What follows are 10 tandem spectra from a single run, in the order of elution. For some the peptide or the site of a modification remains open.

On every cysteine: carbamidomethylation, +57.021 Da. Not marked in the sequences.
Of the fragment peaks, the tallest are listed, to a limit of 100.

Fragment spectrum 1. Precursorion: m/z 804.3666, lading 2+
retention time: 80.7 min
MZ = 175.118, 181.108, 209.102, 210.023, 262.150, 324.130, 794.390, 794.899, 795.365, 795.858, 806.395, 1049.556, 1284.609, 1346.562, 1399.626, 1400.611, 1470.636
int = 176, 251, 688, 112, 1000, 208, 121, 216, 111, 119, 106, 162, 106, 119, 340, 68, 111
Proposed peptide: HADYTDVSLTQN(deam)SR (prob. 0.85)
PTMs: deamidation on N12 | Elemental formula: C66H102N20O27
Labelled peaks: 175.118: y1, 181.108: a2, 209.102: b2, 262.150: y2, 324.130: b3, 795.365: p-H2O 2+, 795.858: p-NH3 2+, 806.395: y7, 1284.609: y11, 1399.626: y12

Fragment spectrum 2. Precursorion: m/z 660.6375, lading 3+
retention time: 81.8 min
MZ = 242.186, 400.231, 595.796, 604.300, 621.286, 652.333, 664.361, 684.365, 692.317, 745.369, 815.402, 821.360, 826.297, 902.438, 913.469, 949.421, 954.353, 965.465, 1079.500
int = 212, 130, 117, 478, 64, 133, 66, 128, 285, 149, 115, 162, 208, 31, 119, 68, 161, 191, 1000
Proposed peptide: VDRVVDMSQ(deam)QEAEDTTR (prob. 0.60); else VDRVVDMSQQEAEDTTR with an M+1 precursor (prob. 0.20); else VDRVVDMSQQ(deam)EAEDTTR (prob. 0.10)
The extra dalton could be deamidation or an isotope peak.
Labelled peaks for the leading candidate: 621.286: y5, 684.365: b6, 692.317: y6, 815.402: b7, 821.360: y7, 902.438: b8, 949.421: y8

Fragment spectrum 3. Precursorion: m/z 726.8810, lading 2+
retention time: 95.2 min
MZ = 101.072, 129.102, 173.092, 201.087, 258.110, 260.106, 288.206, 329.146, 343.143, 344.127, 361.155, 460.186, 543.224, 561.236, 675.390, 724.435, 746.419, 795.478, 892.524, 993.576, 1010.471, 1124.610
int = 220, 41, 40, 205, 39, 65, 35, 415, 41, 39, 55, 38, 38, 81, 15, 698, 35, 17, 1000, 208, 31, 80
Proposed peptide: AEQMTPAPPQLAAK (prob. 0.90)
PTMs: none | Elemental formula: C63H105N17O20S
Labelled peaks: 101.072: immonium Q, 129.102: y1-H2O, 173.092: a2, 201.087: b2, 258.110: internal EQ, 260.106: internal QM, 329.146: b3, 343.143: internal QMT-H2O, 361.155: internal QMT, 460.186: b4, 543.224: b5-H2O, 561.236: b5, 724.435: y7, 795.478: y8, 892.524: y9, 993.576: y10, 1124.610: y11

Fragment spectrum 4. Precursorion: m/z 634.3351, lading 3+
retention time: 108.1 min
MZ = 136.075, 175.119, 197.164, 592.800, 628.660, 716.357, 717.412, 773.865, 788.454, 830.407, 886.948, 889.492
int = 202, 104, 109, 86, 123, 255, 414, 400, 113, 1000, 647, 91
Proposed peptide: KLLDEGRAGEN(deam)CGVLLR (prob. 0.85)
PTMs: deamidation on N11 | Elemental formula: C79H137N25O27S
Labelled peaks: 175.119: y1, 592.800: b11 2+, 628.660: p-NH3 3+, 716.357: y13 2+, 717.412: y6, 773.865: y14 2+, 830.407: y15 2+, 886.948: y16 2+

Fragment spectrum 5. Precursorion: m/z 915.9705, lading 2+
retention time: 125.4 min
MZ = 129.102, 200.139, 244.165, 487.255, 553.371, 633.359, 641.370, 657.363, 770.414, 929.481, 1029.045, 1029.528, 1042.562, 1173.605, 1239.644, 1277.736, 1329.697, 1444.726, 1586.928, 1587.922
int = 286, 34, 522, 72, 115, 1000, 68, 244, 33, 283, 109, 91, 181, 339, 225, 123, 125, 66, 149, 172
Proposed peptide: AKWDGVMISANPGTQVR with an M+1 precursor (prob. 0.90)
PTMs: none | Elemental formula: C79H128N24O24S
Labelled peaks: 200.139: b2, 657.363: y6, 929.481: y9, 1042.562: y10, 1173.605: y11, 1329.697: y13, 1444.726: y14

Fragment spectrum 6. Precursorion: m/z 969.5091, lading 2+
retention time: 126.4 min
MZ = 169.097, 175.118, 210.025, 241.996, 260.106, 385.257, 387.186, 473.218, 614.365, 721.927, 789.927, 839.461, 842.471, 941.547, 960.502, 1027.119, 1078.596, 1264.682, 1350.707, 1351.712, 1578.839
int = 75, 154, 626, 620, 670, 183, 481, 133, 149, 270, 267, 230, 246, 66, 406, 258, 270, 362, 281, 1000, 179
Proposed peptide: MQVNISGQHVEVTQPLR with an M+2 precursor (prob. 0.65); else MQVNISGQ(deam)HVEVTQPLR with an M+1 precursor (prob. 0.35)
The extra dalton could be deamidation or an isotope peak.
Labelled peaks for the leading candidate: 175.118: y1, 260.106: b2, 385.257: y3, 473.218: b4, 614.365: y5, 842.471: y7, 941.547: y8, 1078.596: y9, 1350.707: y12, 1351.712: y12 iso1

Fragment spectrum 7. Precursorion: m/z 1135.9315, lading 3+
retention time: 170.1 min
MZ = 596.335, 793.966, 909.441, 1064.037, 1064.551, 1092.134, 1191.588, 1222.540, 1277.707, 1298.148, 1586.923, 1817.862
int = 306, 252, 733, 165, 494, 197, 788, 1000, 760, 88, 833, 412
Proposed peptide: IKGSVLVLHGASDPLVPKEQLPAFEDEMNAAK with an M+2 precursor (prob. 0.60)
Labelled peaks: 596.335: internal PKEQL, 793.966: b16 2+, 909.441: y16 2+, 1064.037: y19 2+, 1191.588: y22-H2O 2+, 1222.540: y11, 1277.707: b13, 1586.923: b16, 1817.862: y16

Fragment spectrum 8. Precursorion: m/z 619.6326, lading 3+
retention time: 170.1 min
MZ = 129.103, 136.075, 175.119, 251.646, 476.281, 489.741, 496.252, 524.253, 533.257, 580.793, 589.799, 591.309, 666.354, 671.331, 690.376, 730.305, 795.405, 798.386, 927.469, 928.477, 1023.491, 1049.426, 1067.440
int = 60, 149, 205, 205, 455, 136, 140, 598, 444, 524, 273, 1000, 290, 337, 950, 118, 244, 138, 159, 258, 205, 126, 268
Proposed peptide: EEGRFEFDGVVDSITR with an M+1 precursor (prob. 0.90)
PTMs: none | Elemental formula: C80H122N22O29
Labelled peaks: 175.119: y1, 476.281: y4, 591.309: y5, 690.376: y6, 1049.426: b9-H2O, 1067.440: b9

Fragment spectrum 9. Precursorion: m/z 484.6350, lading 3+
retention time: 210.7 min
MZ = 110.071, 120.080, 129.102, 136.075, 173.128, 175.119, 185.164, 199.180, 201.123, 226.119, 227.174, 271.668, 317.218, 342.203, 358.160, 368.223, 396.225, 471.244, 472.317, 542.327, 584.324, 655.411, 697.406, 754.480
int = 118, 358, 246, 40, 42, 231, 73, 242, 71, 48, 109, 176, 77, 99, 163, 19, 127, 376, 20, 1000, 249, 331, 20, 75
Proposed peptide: LIEDILVLPQGLK with an M+1 precursor (prob. 0.99)
PTMs: none | Elemental formula: C68H119N15O19
Labelled peaks: 129.102: y1-H2O, 199.180: a2, 226.119: internal PQ, 227.174: b2, 271.668: y5 2+, 317.218: y3, 342.203: internal DIL, 358.160: internal IED, 396.225: internal LPQG, 471.244: b4, 542.327: y5, 584.324: b5, 655.411: y6, 697.406: b6, 754.480: y7

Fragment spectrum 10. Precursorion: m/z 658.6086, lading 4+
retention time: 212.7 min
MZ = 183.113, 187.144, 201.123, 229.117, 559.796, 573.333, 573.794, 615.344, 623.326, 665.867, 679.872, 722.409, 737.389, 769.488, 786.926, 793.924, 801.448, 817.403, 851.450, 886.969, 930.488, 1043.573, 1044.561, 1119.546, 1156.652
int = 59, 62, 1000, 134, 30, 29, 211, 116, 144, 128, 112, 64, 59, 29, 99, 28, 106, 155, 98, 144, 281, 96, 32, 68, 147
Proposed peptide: DLEQLRPQAWHVLILDEAQNIK with an M+2 precursor (prob. 0.90)
PTMs: none | Elemental formula: C118H189N33O35
Labelled peaks: 201.123: a2, 229.117: b2, 573.333: y5, 737.389: b12 2+, 793.924: b13 2+, 817.403: y7, 930.488: y8, 1043.573: y9, 1156.652: y10

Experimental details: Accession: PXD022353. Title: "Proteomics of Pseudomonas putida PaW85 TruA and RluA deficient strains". The biological source of the sample is Pseudomonas putida KT2440. Conditions of this sample: strain: PaW85 (KT2440 isogenic); material: whole cells; genotype: wild type; medium: M9 glucose + casamino acids; time: mid-log phase. The protein sample was treated with trypsin for digestion. Instrument for these spectra: LTQ Orbitrap XL.